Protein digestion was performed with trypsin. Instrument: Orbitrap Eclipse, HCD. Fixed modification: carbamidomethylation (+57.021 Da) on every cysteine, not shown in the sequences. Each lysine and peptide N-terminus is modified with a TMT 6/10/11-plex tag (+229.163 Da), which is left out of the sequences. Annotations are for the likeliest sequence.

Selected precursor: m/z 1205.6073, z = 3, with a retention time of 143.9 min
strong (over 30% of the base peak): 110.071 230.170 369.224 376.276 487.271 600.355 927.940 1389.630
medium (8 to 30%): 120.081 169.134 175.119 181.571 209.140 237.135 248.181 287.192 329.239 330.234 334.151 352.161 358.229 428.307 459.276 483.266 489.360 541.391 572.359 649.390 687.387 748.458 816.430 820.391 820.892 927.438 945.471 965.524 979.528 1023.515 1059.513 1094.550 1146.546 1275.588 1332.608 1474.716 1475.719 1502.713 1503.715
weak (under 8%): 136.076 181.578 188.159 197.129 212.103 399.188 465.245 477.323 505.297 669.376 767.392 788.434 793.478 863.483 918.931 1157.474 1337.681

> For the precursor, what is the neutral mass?
The expression (m/z − 1.00728) × 3 evaluates to 3613.800 Da.

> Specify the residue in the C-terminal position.
Lysine, symbol K.

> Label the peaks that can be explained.
mz,ion
110.071,H immonium
209.140,int(HV-28)
230.170,intact tag
237.135,int(HV)
287.192,b1
330.234,a2
352.161,int(HVD)
358.229,b2
376.276,y1
459.276,a3
465.245,int(LHVD)
487.271,b3
489.360,y2
572.359,a4
600.355,b4
649.390,y3
669.376,b5-18
687.387,b5
748.458,y4
788.434,a6
816.430,b6
820.391,b14^2
820.892,b14^2+i
863.483,y5
918.931,b16-17^2
927.438,b16^2
927.940,b16^2+i
945.471,b7
1023.515,y6
1059.513,b8
1094.550,y7
1146.546,b9
1275.588,b10
1332.608,b11
1389.630,b12
1474.716,b26-18^2
1502.713,b13
1503.715,b13+i

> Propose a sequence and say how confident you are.
GAELSEENSEGGLHVDLAQIIEACDVCLK
Confidence: 0.99
Next best: none found

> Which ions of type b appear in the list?
b1, b2, b3, b4, b5, b6, b7, b8, b9, b10, b11, b12, b13, b14 and b16.

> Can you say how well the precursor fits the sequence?
The calculated m/z is 1205.6076, so the error is -0.2 ppm.